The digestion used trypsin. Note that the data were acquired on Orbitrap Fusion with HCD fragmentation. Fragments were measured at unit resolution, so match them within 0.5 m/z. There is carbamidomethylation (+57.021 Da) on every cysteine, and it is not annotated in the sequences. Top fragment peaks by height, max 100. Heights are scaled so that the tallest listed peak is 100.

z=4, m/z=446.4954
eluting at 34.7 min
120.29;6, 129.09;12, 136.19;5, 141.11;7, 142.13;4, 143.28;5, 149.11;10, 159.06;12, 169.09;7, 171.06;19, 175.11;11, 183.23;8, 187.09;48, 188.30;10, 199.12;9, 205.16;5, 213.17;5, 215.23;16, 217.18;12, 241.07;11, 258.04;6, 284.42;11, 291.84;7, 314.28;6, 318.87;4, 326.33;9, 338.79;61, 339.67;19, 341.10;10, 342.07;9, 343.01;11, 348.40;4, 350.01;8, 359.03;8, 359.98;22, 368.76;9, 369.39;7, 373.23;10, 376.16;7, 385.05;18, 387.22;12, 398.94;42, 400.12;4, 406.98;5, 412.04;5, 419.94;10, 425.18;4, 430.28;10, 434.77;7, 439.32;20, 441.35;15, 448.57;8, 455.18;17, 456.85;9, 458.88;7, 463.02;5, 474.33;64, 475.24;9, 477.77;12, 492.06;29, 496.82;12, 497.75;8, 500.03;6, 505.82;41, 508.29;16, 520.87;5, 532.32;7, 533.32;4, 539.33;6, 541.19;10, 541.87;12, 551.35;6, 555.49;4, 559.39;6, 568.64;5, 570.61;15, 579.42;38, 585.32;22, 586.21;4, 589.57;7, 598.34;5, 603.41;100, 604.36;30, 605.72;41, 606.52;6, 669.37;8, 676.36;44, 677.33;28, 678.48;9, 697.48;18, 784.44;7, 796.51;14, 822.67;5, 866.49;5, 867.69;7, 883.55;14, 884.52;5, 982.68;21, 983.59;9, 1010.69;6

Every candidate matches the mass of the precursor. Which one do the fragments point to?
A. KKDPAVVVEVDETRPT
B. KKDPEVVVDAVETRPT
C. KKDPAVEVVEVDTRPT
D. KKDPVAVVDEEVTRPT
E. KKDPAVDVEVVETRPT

Answer: B
Matches (b and y ions) = 11 for A, 17 for B, 13 for C, 12 for D and 11 for E.

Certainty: 99%
Fragment assignments: 603.41 y_5+; 474.33 y_4+; 187.09 b_3++ or y_3++; 398.94 b_7++; 505.82 b_9++; 604.36 y_5+ isotope; 697.48 b_6+; 796.51 b_7+; 129.09 b_2++; 217.18 y_2+; 373.23 y_3+; 199.12 y_2-H2O+; 475.24 y_4+ isotope; 448.57 b_8++; 1010.69 b_9+; 598.34 b_5+